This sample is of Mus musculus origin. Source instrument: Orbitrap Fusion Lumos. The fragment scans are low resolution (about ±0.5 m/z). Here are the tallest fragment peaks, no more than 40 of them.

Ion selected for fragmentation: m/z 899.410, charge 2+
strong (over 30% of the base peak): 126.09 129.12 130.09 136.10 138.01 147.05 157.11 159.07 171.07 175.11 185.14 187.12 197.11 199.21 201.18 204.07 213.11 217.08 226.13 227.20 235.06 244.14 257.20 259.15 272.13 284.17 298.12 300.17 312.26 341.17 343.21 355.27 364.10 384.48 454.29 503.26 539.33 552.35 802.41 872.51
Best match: unknown